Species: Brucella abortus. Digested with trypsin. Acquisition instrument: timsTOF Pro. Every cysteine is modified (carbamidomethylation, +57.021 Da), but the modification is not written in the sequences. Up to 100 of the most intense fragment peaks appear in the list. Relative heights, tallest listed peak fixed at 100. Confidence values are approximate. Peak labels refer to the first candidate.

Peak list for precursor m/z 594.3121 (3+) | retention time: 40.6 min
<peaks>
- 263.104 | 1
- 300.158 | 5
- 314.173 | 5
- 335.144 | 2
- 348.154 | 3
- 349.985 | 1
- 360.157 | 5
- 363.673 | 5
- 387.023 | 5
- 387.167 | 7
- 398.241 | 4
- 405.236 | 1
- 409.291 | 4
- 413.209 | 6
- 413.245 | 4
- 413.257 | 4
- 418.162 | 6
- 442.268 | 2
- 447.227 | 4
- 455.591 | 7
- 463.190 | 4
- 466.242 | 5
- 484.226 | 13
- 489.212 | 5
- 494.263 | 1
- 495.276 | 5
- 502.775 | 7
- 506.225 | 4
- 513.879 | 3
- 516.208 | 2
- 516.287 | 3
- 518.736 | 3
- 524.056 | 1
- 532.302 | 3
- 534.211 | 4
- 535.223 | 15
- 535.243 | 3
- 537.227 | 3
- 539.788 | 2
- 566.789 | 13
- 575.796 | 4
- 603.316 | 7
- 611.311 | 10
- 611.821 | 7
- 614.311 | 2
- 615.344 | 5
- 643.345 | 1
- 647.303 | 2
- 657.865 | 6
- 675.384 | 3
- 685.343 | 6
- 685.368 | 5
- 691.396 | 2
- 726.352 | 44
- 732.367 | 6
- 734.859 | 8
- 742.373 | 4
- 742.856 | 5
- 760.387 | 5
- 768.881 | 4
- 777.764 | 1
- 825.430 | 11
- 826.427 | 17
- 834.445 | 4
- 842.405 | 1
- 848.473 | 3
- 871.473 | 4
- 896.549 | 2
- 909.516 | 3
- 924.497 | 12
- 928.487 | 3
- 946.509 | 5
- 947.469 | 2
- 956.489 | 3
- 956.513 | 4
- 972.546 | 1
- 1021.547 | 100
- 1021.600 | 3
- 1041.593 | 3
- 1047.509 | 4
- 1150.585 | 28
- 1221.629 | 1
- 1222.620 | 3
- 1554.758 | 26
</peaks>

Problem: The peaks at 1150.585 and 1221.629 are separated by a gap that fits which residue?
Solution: Delta = 71.044; match: alanine (A) (residue mass 71.037).

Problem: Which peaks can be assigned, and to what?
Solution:
- y_4, 484.226
- y_6 +LE, 726.352
- y_6++, 363.673
- y_7 +V, 825.430
- y_7++, 413.209
- y_8 +V, 924.497
- y_9 +P, 1021.547
- y_10 +E, 1150.585
- y_10++, 575.796
- y_11 +A, 1221.629
- y_11++, 611.311
- y_13++ +DF, 742.373
- y_14 +A, 1554.758
- b_4, 413.245
- b_7 +FAE, 760.387
- b_9 +PV, 956.513
- y_10-H2O++, 566.789
- y_14-H2O++, 768.881
- internal DF, 263.104
- internal LAD, 300.158
- internal FAE, 348.154
- internal LADF, 447.227
- internal PVVLEH, 675.384

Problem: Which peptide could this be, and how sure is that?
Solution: ILADFAEPVVLEHGDR 99%

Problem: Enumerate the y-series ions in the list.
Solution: y4, y6, y7, y8, y9, y10, y11, y13 and y14.

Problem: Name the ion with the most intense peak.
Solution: The m/z 1021.547 peak is y_9, meaning the last 9 residues (PVVLEHGDR), charge 1+.

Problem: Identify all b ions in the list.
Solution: b4, b7 and b9.